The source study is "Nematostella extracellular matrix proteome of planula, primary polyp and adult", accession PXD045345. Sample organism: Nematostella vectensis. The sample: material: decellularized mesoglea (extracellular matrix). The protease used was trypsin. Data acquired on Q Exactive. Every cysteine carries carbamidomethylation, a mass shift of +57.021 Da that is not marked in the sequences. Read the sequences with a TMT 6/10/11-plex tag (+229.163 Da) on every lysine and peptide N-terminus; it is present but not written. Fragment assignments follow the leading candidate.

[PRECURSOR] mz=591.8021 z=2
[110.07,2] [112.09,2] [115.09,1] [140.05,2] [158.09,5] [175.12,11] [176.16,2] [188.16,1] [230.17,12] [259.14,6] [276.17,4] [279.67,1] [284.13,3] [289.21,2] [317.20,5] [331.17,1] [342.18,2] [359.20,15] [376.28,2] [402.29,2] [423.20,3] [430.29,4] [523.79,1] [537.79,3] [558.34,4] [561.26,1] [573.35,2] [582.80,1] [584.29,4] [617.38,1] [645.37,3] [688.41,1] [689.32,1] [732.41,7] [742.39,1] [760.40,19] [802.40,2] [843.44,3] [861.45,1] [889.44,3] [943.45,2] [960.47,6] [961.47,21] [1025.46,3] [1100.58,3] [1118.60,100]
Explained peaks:
mz,ion
175.12,y1
276.17,y2
423.20,y3
317.20,b1
430.29,b2
558.34,b3
645.37,b4
760.40,b5
158.09,y1-NH3
259.14,y2-NH3
359.20,y3-CH4SO
561.26,y5-CH4SO
689.32,y6-CH4SO
802.40,y7-CH4SO
742.39,b5-H2O
843.44,b6-CH4SO
289.21,a1
402.29,a2
617.38,a4
732.41,a5
582.80,parent-H2O++
112.09,imm(R-NH3)
230.17,cleaved tag
Rank 1: SLQSDM[Oxidation]TR
Probability correct: 0.99
Modified residues: oxidation on M6
Calculated monoisotopic mass: 1181.5913 Da
Bond coverage: 7 of 7
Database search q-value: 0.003
Source protein: LIM zinc-binding domain-containing protein (NEMVEDRAFT_v1g104924, A7S548)
Location: 8-15
Precursor neutral mass: 1181.590 Da
Cleavage: one end was not made by the enzyme